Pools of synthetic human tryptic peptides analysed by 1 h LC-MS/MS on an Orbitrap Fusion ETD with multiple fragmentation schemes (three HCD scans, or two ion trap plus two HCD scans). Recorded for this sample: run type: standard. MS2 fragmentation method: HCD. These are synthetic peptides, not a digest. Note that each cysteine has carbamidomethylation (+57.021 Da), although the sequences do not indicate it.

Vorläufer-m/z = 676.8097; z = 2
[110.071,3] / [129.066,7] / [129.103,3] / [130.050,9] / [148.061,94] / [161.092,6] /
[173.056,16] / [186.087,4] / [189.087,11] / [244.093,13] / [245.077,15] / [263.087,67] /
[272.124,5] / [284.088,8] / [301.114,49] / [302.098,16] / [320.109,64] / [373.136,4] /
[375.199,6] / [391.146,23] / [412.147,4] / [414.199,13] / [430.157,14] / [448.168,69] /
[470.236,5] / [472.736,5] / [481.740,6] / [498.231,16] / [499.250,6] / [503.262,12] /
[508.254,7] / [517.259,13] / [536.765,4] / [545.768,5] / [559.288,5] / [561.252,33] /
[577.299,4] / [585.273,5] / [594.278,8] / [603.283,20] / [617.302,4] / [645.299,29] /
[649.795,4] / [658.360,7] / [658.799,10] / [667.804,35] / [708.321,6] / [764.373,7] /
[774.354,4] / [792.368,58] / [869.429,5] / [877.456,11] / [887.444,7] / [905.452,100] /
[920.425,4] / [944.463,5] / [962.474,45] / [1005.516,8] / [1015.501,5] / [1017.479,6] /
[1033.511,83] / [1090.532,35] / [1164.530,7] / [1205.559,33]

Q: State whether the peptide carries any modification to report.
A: None to report.

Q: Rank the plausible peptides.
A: STTAHFFLGAGDE
Estimated confidence: very high, 99%

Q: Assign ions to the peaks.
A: Imm-H at 110.071, GA internal at 129.066, y1-H2O at 130.050, y1 at 148.061, a2 at 161.092, GD internal at 173.056, GAG internal at 186.087, b2 at 189.087, AGD internal at 244.093, y2-H2O at 245.077, y2 at 263.087, b3-H2O at 272.124, GAGD internal at 301.114, y3-H2O at 302.098, y3 at 320.109, y4-H2O at 373.136, y4 at 391.146, y5-H2O at 430.157, y5 at 448.168, a5 at 470.236, b9-H2O++ at 472.736, b9++ at 481.740, b5 at 498.231, b10-H2O++ at 508.254, b10++ at 517.259, b11-H2O++ at 536.765, b11++ at 545.768, y6 at 561.252, b12-H2O++ at 594.278, b12++ at 603.283, a6 at 617.302, b6 at 645.299, p-H2O++ at 667.804, y7 at 708.321, a7 at 764.373, b7-H2O at 774.354, b7 at 792.368, a8 at 877.456, b8-H2O at 887.444, b8 at 905.452, b9-H2O at 944.463, b9 at 962.474, a10 at 1005.516, b10-H2O at 1015.501, b10 at 1033.511, b11 at 1090.532, y11 at 1164.530, b12 at 1205.559